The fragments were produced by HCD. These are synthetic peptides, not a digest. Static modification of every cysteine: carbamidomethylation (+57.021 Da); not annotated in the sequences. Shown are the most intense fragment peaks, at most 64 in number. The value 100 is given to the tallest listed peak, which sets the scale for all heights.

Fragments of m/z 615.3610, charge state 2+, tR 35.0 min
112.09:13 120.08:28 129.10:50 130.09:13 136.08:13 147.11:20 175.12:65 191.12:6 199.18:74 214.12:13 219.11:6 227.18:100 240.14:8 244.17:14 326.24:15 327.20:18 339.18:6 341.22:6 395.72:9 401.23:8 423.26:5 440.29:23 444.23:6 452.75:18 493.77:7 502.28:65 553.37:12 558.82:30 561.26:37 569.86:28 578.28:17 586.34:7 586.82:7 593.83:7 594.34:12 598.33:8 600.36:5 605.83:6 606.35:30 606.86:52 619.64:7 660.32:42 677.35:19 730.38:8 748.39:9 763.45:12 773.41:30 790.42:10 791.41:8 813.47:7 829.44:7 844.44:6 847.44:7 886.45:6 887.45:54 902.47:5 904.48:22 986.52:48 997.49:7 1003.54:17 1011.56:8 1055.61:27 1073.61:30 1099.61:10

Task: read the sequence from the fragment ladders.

The 2+ precursor at m/z 615.3610 corresponds to a neutral mass of 1228.707 Da.

Take water plus a proton (19.018) as the start and read the y series from the C-terminus:
y1 175.12: +156.10 = R
y(n) 578.28: +403.16 = a stretch that the mass alone does not identify
y(n) 677.35: +99.07 = V
y(n) 904.48: +227.13 = tentatively A + R, or L/I + N, or Q + V, order unknown
y(n) 1003.54: +99.06 = V
The last y ion falls 226.17 short of MH+, which corresponds to a gap consistent with L/I + L/I

b ladder, read from the N-terminal end, beginning with a proton (1.007):
b2 227.18: +226.17 = a gap consistent with L/I + L/I
b3 326.24: +99.06 = V
b4 440.29: +114.05 = N
b5 553.37: +113.08 = L/I
b(n) 1055.61: +502.24 = a stretch that the mass alone does not identify
Going from the last b ion to the whole peptide (MH+ minus water): 156.09 = R

Together the steps give [gap 226.17]VNLV[gap 403.16]R, with each open stretch written as its mass. I and L are not distinguished.

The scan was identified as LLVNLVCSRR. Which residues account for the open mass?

LL accounts for the 226.17 gap (calc. 226.168).
C[+57.0215]SR accounts for the 403.16 gap (calc. 403.164).
Total: 1228.707 Da calculated, 1228.707 Da from the precursor.

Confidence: 99%
Matched peaks:
mz,ion
112.09,R-17 immonium
175.12,y1
199.18,a2
214.12,internal VN
227.18,b2
326.24,b3
327.20,internal LVN
339.18,y5^2+
395.72,y6^2+
401.23,y3-17
423.26,b4-17
440.29,b4
444.23,y7-17^2+
452.75,y7^2+
493.77,y8-17^2+
502.28,y8^2+
553.37,b5
558.82,y9^2+
561.26,y4-17
578.28,y4
660.32,y5-17
677.35,y5
773.41,y6-17
887.45,y7-17
904.48,y7
986.52,y8-17
1003.54,y8
1055.61,b9
1099.61,y9-17